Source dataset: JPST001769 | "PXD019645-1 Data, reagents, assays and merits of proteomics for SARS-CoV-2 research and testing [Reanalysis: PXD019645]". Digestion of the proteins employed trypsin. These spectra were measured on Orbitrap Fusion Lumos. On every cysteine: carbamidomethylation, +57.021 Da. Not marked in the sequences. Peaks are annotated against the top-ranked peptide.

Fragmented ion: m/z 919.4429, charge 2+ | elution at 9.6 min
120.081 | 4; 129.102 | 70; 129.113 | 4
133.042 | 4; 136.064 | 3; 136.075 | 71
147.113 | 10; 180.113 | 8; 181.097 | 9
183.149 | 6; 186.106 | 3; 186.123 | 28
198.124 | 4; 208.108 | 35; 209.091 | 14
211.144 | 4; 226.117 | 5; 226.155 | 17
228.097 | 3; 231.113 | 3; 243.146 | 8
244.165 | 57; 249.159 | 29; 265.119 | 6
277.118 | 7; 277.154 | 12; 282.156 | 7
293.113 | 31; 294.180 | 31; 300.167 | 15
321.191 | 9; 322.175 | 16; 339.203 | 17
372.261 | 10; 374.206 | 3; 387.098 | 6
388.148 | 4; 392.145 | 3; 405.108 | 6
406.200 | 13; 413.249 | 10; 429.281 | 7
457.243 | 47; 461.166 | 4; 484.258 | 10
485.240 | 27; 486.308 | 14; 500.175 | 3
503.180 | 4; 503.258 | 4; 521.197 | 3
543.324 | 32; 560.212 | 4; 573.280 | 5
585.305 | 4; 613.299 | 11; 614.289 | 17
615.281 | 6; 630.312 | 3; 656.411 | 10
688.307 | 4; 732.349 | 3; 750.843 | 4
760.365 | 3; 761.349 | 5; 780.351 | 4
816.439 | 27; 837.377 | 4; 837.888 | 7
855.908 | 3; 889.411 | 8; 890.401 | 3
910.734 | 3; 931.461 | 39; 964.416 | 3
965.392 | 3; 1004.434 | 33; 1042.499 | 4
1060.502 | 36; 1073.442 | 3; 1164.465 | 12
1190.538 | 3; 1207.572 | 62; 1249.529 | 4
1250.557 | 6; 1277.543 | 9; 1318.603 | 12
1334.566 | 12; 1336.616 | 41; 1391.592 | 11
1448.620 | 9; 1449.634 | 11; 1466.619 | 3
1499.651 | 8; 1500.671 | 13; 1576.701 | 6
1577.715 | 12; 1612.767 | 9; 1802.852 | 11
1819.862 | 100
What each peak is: immonium F = 120.081; y_1-H2O = 129.102; immonium C(cam) = 133.042; immonium Y = 136.075; y_1 = 147.113; int(PL-CO) = 183.149; int(GK) = 186.123; a_2 = 198.124; b_2-H2O = 208.108; b_2-NH3 = 209.091; int(PL) = 211.144; b_2 = 226.117; y_2-H2O = 226.155; int(GGK) = 243.146; y_2 = 244.165; int(LY-CO) = 249.159; int(YE-CO) = 265.119; int(EF) = 277.118; int(LY) = 277.154; int(YE) = 293.113; int(GGGK) = 300.167; b_3-H2O = 321.191; b_3-NH3 = 322.175; b_3 = 339.203; y_3 = 372.261; int(PLY) = 374.206; int(EDC-H2O) = 387.098; int(FED) = 392.145; int(EDC) = 405.108; int(LYE) = 406.200; y_4 = 429.281; b_4-H2O = 484.258; b_4-NH3 = 485.240; y_5 = 486.308; y_6 = 543.324; b_5-H2O = 613.299; y_7 = 656.411; b_6-H2O = 760.365; b_6-NH3 = 761.349; y_8 = 816.439; b_15-H2O++ = 837.377; b_7-H2O = 889.411; b_7-NH3 = 890.401; y_9 = 931.461; b_8-H2O = 1004.434; y_10-H2O = 1042.499; y_10 = 1060.502; b_9-H2O = 1164.465; y_11-NH3 = 1190.538; y_11 = 1207.572; b_10-H2O = 1277.543; y_12-H2O = 1318.603; b_11-H2O = 1334.566; y_12 = 1336.616; b_12-H2O = 1391.592; b_13-H2O = 1448.620; b_13-H2O isotope = 1449.634; b_13 = 1466.619; b_14-H2O = 1576.701; y_14 = 1612.767
Proposed sequence: QPLYEFEDCLGGGKPK, very high, 99%
PTMs: only the fixed ones | Precursor mass error: -0.2 ppm | Share of listed intensity explained: 72% | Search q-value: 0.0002 | Residues the ladder does not order: Q1-P2